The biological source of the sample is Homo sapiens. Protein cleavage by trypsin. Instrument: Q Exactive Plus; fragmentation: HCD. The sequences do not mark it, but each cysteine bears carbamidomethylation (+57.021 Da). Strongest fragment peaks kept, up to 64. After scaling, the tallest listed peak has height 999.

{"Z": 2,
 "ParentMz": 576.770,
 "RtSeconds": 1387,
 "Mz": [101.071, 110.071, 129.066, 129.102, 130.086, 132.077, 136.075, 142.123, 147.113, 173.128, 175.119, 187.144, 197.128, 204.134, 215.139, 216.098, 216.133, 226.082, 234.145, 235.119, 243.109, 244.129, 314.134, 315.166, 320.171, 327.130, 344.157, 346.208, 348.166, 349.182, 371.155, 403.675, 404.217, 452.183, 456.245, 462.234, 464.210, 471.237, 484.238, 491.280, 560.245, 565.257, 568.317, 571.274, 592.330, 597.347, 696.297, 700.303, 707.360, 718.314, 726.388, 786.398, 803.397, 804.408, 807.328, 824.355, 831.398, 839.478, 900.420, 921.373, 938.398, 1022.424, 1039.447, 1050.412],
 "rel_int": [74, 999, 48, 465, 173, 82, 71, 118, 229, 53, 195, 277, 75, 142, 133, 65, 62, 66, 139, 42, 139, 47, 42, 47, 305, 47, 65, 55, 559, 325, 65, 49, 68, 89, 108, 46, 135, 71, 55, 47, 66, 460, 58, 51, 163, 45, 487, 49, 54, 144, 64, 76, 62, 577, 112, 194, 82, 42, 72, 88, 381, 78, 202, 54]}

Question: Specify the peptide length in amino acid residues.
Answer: Length: 10 residues.

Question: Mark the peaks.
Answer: y6+ at 696.297, y5+ at 565.257, y8+ at 938.398, y3+ at 349.182, a2+ at 187.144, y9+ at 1039.447, y1+ at 175.119, y7+ at 824.355, y4+ at 464.210, b2+ at 215.139, y7-NH3+ at 807.328, y8-NH3+ at 921.373, y9-NH3+ at 1022.424, b2-H2O+ at 197.128, Imm-Q at 101.071, internal TNQ at 344.157, y7-H2O++ at 403.675

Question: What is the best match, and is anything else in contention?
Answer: ITNQMTDSSR
Confidence: 99%

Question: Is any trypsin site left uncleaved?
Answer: None were missed.

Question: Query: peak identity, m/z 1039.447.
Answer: m/z: 1039.447 | Ion: y9+ | Description: the last 9 residues (TNQMTDSSR), charge 1+